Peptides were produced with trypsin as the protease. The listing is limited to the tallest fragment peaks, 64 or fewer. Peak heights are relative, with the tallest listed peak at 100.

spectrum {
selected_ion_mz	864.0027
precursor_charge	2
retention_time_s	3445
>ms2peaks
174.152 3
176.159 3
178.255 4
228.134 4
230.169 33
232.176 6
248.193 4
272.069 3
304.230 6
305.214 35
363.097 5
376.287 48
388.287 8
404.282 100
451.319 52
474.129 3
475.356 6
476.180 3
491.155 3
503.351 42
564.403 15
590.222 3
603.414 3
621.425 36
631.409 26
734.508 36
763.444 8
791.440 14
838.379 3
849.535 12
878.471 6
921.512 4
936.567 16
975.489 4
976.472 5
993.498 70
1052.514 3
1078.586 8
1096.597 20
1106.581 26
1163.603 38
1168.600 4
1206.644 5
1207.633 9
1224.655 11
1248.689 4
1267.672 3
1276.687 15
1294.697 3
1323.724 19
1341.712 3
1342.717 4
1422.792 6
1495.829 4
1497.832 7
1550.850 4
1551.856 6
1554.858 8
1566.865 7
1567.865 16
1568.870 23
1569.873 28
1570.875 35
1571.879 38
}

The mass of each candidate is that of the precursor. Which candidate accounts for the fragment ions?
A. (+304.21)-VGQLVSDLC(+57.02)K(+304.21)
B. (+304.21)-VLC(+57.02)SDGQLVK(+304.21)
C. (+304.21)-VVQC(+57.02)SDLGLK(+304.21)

C, sequence (+304.21)-VVQC(+57.02)SDLGLK(+304.21). How many b and y ions does each candidate match? 4 for A, 4 for B and 18 for C.

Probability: 0.99
Peaks accounted for:
228.134 → internal VQ
305.214 → tag ion
363.097 → internal C(+57.02)SD
376.287 → a1
404.282 → b1
451.319 → y1
475.356 → a2
476.180 → internal C(+57.02)SDL
491.155 → internal QC(+57.02)SD
503.351 → b2
564.403 → y2
603.414 → a3
621.425 → y3
631.409 → b3
734.508 → y4
763.444 → a4
791.440 → b4
849.535 → y5
878.471 → b5
936.567 → y6
975.489 → b6-H2O
976.472 → b6-NH3
993.498 → b6
1078.586 → y7-H2O
1096.597 → y7
1106.581 → b7
1163.603 → b8
1206.644 → y8-H2O
1207.633 → y8-NH3
1224.655 → y8
1248.689 → a9
1276.687 → b9
1323.724 → y9